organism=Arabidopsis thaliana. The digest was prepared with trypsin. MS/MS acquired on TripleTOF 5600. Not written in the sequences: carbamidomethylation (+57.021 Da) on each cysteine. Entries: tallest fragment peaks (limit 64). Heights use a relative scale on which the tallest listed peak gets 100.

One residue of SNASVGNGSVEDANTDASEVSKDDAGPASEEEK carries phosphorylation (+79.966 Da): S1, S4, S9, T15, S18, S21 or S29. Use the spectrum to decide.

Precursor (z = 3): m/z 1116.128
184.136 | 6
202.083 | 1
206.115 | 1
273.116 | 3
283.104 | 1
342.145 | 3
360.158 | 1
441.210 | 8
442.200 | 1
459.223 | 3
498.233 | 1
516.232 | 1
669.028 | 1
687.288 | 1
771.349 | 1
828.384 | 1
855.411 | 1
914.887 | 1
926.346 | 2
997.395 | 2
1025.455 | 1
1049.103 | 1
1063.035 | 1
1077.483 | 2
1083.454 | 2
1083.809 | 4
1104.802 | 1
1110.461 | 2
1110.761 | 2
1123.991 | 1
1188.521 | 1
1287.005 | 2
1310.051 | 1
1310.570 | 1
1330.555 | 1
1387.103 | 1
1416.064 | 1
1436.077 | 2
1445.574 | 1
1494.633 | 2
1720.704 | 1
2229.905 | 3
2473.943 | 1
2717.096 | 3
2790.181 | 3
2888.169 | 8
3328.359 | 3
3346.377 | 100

Modified at S29: SNASVGNGSVEDANTDASEVSKDDAGPAS[Phospho]EEEK. What is seen for y8 at 926.346 and y9 at 997.395 fits S29 and does not fit S21. There is a fit between y8 at 926.346 and y9 at 997.395 and S29, and none between y8 at 926.346 and y9 at 997.395 and S18. Agreement with y17++ at 914.887, y8 at 926.346 and y9 at 997.395 is found for S29 but not for T15.

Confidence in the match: 0.99
Peak annotations: b2 (202.08), b3 (273.12), b4-H2O (342.15), b4 (360.16), b5-H2O (441.21), b5-NH3 (442.20), b5 (459.22), b6-H2O (498.23), b6 (516.23), y7-H3PO4 (771.35), y8-H3PO4 (828.38), b10-H2O (855.41), y17++ (914.89), y8 (926.35), y9 (997.40), y31+++ (1049.10), parent-H3PO4+++ (1083.45), parent-NH3+++ (1110.46), y22-H3PO4++ (1123.99), b13 (1188.52), y24++ (1287.01), y26-H3PO4++ (1310.05), y25++ (1330.56), y27++ (1416.06), y28-NH3++ (1436.08), y21 (2229.91), y23 (2473.94), y26 (2717.10), y28-H3PO4 (2790.18), y28 (2888.17), parent (3346.38)